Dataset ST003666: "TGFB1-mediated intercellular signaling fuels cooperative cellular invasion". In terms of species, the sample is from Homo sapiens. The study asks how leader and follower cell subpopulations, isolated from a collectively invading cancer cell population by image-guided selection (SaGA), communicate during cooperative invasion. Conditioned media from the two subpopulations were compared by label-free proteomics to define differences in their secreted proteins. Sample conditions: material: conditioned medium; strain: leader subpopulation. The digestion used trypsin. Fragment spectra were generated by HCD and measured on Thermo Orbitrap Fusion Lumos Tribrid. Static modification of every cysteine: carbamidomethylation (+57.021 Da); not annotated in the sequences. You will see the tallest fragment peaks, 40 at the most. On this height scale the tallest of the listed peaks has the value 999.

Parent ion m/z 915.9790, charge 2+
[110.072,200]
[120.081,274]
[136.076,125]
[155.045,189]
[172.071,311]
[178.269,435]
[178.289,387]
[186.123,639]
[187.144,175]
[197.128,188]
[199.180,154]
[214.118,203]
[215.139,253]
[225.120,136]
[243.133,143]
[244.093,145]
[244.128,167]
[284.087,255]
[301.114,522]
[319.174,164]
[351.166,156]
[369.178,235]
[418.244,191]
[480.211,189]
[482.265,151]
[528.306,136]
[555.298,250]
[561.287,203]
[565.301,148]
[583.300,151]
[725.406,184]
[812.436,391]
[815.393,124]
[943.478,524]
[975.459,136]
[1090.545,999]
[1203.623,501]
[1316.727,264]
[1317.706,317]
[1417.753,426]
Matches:
1. GNEITLLFMSGIHVSGR	very high, 99%
Modifications: none | Chemical formula: C80H131N23O24S | Theoretical neutral mass: 1829.9458 Da | Explained intensity: 63% | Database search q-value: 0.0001 | Protein match: Discoidin, CUB and LCCL domain-containing protein 2 (DCBLD2, Q96PD2) | Location: 162-178 | Organism: Homo sapiens | Neutral mass: 1829.943 Da | Order not shown by the fragments: G1-N2, G11-I12, S15-R17
Interpreted peaks:
[110.072,200] "imm H"
[120.081,274] "imm F"
[136.076,125] "unassigned"
[155.045,189] "b2-NH3"
[172.071,311] "b2"
[178.269,435] "unassigned"
[178.289,387] "unassigned"
[186.123,639] "unassigned"
[187.144,175] "internal IT-CO"
[197.128,188] "internal IT-H2O"
[199.180,154] "unassigned"
[214.118,203] "unassigned"
[215.139,253] "internal IT"
[225.120,136] "unassigned"
[243.133,143] "internal EI"
[244.093,145] "internal NE"
[244.128,167] "internal VSG"
[284.087,255] "b3-NH3"
[301.114,522] "b3"
[319.174,164] "y3"
[351.166,156] "unassigned"
[369.178,235] "unassigned"
[418.244,191] "y4"
[480.211,189] "unassigned"
[482.265,151] "unassigned"
[528.306,136] "unassigned"
[555.298,250] "y5"
[561.287,203] "unassigned"
[565.301,148] "unassigned"
[583.300,151] "unassigned"
[725.406,184] "y7"
[812.436,391] "y8"
[815.393,124] "unassigned"
[943.478,524] "y9"
[975.459,136] "unassigned"
[1090.545,999] "y10"
[1203.623,501] "y11"
[1316.727,264] "y12"
[1317.706,317] "unassigned"
[1417.753,426] "y13"